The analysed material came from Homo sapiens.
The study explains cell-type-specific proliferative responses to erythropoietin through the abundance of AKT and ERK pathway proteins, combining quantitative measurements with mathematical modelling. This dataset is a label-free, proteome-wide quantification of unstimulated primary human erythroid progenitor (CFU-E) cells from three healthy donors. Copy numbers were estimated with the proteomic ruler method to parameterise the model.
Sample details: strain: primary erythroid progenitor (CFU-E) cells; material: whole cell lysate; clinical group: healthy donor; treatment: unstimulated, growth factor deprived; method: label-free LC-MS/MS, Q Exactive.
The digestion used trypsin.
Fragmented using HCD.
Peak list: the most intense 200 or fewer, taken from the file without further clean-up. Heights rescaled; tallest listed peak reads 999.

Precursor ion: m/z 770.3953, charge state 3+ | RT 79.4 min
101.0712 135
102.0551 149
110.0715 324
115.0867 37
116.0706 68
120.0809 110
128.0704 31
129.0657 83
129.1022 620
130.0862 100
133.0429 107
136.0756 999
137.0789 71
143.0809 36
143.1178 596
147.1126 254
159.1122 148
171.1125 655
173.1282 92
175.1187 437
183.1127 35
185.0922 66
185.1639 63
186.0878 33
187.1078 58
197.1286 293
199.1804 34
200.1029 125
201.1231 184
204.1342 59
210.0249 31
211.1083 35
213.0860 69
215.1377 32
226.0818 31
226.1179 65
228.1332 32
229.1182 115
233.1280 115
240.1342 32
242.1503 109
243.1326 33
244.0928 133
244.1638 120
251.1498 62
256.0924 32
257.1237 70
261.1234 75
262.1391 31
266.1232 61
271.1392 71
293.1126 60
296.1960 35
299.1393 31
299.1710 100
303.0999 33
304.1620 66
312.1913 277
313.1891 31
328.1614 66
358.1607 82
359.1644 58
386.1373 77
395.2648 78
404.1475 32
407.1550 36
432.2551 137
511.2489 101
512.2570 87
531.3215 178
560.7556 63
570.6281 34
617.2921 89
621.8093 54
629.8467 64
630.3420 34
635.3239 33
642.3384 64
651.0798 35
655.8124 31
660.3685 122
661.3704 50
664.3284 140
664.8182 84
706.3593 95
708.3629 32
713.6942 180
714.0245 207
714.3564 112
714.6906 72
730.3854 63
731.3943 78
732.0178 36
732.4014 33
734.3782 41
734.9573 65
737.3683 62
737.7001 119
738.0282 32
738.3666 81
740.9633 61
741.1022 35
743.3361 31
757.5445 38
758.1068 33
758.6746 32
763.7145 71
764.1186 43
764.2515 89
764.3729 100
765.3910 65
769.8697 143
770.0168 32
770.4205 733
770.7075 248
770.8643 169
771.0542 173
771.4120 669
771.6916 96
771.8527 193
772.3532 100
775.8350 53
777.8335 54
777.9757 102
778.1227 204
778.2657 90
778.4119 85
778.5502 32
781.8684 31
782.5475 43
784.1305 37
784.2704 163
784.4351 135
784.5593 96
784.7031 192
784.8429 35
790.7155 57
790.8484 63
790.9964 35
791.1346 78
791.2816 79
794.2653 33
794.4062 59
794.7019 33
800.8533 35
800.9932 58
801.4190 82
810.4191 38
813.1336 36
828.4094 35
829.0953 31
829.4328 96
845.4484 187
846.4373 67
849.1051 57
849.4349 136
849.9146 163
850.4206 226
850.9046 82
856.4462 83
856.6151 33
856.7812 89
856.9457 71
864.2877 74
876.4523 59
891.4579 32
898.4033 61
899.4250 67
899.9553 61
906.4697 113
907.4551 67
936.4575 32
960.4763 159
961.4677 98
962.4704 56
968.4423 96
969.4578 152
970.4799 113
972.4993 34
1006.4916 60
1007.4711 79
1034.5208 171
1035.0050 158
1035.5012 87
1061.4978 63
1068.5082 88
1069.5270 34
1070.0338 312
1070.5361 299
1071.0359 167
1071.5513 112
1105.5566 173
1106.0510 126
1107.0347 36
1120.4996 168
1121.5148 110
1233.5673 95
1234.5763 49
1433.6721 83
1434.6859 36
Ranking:
- VAAGAQIHQSLLC[Carbamidomethyl]DNAEVKER [high, 99%]
Modified residues: carbamidomethylation on C13
Calculated monoisotopic mass: 2308.1594 Da
Bonds covered: 18 of 20
Protein's organism: Homo sapiens
Stretches of unproven order: H8-Q9, S10-L11
Peaks accounted for:
101.0712,imm. Q
102.0551,imm. E
110.0715,imm. H
133.0429,imm. C(cam)
143.1178,a2+
171.1125,b2+
175.1187,y1+
200.1029,internal-AAG
242.1503,b3+
257.1237,internal-GAQ
271.1392,internal-AAGA
299.1710,b4+
304.1620,y2+
313.1891,internal-AQI
328.1614,internal-AGAQ
432.2551,y3+
531.3215,y4+
560.7556,y9++
617.2921,y10++
660.3685,y5+
661.3704,y5+ isotope
708.3629,y12-H2O++
713.6942,y19+++
714.0245,y19+++ isotope
714.3564,y19+++ 2nd isotope
714.6906,y19+++ 3rd isotope
730.3854,b8-H2O+
731.3943,y6+
732.4014,y6+ isotope
737.3683,y20+++
737.7001,y20+++ isotope
738.0282,y20+++ 2nd isotope
738.3666,y20+++ 3rd isotope
828.4094,y7-NH3+
845.4484,y7+
849.9146,y14++
850.4206,y14++ isotope
876.4523,b9+
906.4697,y15++
960.4763,y8+
961.4677,y16-H2O++
970.4799,y16++
1034.5208,y18++
1070.0338,y19++
1070.5361,y19++ isotope
1071.0359,y19++ 2nd isotope
1105.5566,y20++
1106.0510,y20++ isotope
1120.4996,y9+
1233.5673,y10+
1234.5763,y10+ isotope